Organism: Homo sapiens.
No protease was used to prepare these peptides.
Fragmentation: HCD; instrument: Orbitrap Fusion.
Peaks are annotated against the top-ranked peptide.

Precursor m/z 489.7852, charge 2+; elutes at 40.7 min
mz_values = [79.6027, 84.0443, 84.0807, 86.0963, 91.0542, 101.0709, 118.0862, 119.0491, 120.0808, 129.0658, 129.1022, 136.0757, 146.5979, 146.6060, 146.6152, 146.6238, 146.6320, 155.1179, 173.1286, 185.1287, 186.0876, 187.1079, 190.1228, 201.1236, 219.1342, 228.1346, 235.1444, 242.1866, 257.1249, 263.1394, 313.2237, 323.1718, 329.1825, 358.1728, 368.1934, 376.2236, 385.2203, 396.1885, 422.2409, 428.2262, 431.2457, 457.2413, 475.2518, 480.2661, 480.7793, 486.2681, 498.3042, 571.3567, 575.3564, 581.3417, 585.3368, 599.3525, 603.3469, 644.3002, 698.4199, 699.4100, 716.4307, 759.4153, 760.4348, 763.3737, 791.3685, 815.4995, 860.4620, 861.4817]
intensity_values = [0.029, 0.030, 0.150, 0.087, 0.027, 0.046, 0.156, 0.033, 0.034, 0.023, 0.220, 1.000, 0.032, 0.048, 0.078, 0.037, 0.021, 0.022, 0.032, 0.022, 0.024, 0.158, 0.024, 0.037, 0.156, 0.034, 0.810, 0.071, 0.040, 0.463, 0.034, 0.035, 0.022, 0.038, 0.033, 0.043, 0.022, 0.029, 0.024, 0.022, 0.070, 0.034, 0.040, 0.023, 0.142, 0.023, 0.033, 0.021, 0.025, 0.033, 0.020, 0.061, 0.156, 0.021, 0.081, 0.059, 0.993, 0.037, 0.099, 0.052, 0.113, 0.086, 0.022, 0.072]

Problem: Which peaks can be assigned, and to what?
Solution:
118.0862	y1 +V
219.1342	y2 +T
475.2518	y5 +AGQ
603.3469	y6 +K
716.4307	y7 +L
815.4995	y8 +V
263.1394	b2 +YV
376.2236	b3 +L
575.3564	b5 +KA
760.4348	b7 +GQ
861.4817	b8 +T
431.2457	b8^2+
201.1236	y2-H2O
329.1825	y3-H2O
457.2413	y5-H2O
585.3368	y6-H2O
698.4199	y7-H2O
699.4100	y7-NH3
422.2409	b8-H2O^2+
235.1444	a2
480.7793	parent-H2O^2+
129.0658	internal AG
186.0876	internal GQ
242.1866	internal LK
257.1249	internal AGQ
313.2237	internal LKA
358.1728	internal AGQT
385.2203	internal KAGQ
84.0443	immonium Q-NH3
84.0807	immonium K-NH3
86.0963	immonium L/I
101.0709	immonium Q
136.0757	immonium Y

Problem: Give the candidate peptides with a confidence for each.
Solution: YVLKAGQTV
Reliability: 0.99

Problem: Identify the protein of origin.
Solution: Lamin-B1 (LMNB1, P20700), residues 488 to 496.

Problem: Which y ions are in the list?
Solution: y1, y2, y5, y6, y7 and y8.

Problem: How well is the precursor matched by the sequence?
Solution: The m/z calculates to 489.7846, so the error is +1.3 ppm.